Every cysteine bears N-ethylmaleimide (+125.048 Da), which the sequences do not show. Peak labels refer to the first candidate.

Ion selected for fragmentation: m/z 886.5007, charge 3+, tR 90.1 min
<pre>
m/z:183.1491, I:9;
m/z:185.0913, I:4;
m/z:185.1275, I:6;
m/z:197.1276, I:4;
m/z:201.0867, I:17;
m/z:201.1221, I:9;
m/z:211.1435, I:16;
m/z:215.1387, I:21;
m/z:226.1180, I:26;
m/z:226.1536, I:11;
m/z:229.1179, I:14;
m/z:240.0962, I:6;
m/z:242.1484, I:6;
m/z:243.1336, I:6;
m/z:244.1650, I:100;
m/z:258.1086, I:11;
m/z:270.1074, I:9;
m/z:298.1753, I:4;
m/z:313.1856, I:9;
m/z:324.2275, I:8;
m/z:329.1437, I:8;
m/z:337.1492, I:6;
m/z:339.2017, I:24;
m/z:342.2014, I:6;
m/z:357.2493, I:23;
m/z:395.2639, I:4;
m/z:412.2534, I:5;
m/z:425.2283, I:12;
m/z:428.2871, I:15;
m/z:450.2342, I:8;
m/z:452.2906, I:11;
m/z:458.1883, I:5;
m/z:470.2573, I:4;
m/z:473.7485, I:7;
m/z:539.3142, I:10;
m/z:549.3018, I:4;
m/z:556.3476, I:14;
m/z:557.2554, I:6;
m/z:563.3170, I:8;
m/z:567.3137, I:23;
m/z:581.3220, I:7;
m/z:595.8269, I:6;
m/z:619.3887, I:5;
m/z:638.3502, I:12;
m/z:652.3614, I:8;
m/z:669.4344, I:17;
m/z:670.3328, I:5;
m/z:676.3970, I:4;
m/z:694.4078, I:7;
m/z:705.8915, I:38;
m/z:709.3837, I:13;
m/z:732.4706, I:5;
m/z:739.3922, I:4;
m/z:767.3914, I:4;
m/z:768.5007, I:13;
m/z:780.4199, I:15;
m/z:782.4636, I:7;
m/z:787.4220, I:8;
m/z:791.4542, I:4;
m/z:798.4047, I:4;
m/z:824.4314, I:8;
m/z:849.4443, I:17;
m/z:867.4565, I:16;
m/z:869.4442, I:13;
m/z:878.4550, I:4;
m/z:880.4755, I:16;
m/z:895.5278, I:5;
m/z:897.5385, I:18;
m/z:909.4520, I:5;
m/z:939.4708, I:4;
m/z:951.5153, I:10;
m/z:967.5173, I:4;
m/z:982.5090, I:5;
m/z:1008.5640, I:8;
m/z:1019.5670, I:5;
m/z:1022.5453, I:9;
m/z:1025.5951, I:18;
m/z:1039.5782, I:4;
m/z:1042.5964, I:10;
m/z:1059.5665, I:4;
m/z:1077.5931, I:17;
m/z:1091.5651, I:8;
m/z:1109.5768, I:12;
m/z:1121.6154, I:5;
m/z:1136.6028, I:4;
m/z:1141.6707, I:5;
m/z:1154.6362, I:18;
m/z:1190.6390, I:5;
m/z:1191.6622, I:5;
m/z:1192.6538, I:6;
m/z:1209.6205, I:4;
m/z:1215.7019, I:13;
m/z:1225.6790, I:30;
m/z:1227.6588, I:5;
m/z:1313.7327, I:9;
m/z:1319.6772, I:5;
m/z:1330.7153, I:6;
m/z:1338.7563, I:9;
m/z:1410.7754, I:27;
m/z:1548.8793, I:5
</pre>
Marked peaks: y2 at 244.1650, y11 at 1225.6790, int(IPQ) at 339.2017, y3 at 357.2493, int(PQLLD) at 567.3137, a2 at 215.1387, y9 at 1025.5951, y10 at 1154.6362, y8 at 897.5385, y6 at 669.4344, b8 at 880.4755, y4 at 428.2871, y5 at 556.3476, y7 at 768.5007, b11 at 1109.5768, int(PQLLDA) at 638.3502, y2-H2O at 226.1536, int(DAA) at 258.1086, b9 at 951.5153, y5-NH3 at 539.3142, int(LQA) at 313.1856, y12 at 1338.7563, b10 at 1022.5453, b11-H2O at 1091.5651, b4-H2O at 450.2342, y9-NH3 at 1008.5640, b5-H2O at 563.3170, int(PLIAEQ) at 652.3614, int(PLI) at 324.2275, int(AEQ) at 329.1437, b6 at 694.4078, b5 at 581.3220, int(LLD) at 342.2014, b2 at 243.1336, y14 at 1548.8793, int(VLQA) at 412.2534, int(AEQE) at 458.1883, int(SPL) at 298.1753, b6-H2O at 676.3970, int(PLIA) at 395.2639, int(QLLD) at 470.2573
Proposed sequence: EIPQLLDAAASPLIAEQEVLQALPK (confidence 99%)
PTMs: none
Cleavages seen: 18 of 24
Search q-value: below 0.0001
Precursor neutral mass: 2656.480 Da

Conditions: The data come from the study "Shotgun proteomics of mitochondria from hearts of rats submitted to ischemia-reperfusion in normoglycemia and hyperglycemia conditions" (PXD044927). Taxonomy: Rattus norvegicus. The sample: material: cardiac mitochondria; treatment: ex vivo ischemia-reperfusion; medium: hyperglycemic Krebs-Henseleit buffer. For digestion, trypsin was used. MS/MS acquired on Q Exactive HF.